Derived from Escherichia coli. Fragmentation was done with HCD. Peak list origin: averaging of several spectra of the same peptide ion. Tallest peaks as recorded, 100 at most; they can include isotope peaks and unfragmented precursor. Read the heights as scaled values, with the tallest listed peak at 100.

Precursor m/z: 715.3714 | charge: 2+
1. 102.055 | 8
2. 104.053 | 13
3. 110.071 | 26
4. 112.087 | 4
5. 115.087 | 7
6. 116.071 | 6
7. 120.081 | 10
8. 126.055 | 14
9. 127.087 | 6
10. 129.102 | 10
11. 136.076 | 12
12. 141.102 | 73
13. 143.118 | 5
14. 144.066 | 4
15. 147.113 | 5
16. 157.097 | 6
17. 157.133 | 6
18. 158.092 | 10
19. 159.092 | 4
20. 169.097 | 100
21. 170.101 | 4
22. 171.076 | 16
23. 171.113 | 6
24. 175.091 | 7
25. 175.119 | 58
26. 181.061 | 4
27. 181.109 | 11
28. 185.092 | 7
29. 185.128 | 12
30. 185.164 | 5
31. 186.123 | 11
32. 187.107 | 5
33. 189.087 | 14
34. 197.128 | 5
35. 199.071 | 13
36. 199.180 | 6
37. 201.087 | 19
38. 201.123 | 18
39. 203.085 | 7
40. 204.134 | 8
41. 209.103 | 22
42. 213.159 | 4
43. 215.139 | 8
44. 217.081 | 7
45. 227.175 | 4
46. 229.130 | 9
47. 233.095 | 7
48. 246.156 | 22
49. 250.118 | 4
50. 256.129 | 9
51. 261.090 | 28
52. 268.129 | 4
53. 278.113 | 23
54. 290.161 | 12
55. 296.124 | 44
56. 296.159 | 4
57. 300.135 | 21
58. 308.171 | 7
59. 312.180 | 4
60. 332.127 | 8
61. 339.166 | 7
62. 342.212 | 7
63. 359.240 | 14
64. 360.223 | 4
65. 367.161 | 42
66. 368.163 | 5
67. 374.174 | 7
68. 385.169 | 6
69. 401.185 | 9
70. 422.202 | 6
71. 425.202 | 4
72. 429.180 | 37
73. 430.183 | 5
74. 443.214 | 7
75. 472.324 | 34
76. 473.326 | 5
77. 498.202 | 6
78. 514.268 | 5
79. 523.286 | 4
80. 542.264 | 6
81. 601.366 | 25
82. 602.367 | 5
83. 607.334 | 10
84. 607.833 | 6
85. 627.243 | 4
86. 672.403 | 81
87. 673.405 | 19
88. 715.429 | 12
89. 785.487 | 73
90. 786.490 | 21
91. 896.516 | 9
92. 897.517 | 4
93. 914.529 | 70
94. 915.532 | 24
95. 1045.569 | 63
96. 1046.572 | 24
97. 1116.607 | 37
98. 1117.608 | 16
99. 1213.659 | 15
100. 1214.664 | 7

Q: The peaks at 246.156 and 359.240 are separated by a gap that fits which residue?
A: The residue matching the gap of 113.084 is leucine or isoleucine (L/I), residue mass 113.084.

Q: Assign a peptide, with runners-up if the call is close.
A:
1. ESPAMEIAELIAR: 99%

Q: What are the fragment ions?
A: internal PA (169.097), y6 (672.403), internal PA-28 (141.102), y7 (785.487), y8 (914.529), y9 (1045.569), y1 (175.119), b3-18 (296.124), b4-18 (367.161), internal PAME (429.180), y10 (1116.607), y4 (472.324), internal ME (261.090), y5 (601.366), y9 13C (1046.572), y8 13C (915.532), y2 (246.156), internal PAM (300.135), y7 13C (786.490), internal AE (201.087), y6 13C (673.405), y10 13C (1117.608), y11 (1213.659), a2 (189.087), y3 (359.240), imm(M) (104.053), b2-18 (199.071), internal IA (185.128), y11^2+ (607.334), y1-17 (158.092), y8-18 (896.516), internal SPA (256.129), y2-17 (229.130), a1 (102.055), internal AME (332.127), internal AM (203.085), y11 13C (1214.664), internal MEI (374.174), internal SP (185.092), internal EIAE (443.214), internal ME-28 (233.095), b2 (217.081), internal AM-28 (175.091), y3-17 (342.212), internal IA-28 (157.133), internal PAMEI (542.264), b4 (385.169), internal LI-28 (199.180), y11^2+ 13C (607.833), b5-18 (498.202), internal SP-28 (157.097), y5 13C (602.367), y4 13C (473.326), b4-18 13C (368.163), internal PAME 13C (430.183), internal PA 13C (170.101), imm(R-17) (112.087), y9^2+ (523.286), internal LI (227.175), b6-18 (627.243), y8-18 13C (897.517)

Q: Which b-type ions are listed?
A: b2 and b4.

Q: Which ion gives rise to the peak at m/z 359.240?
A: The ion y3 gives the peak at m/z 359.240; it corresponds to the last 3 residues (IAR), charge 1+.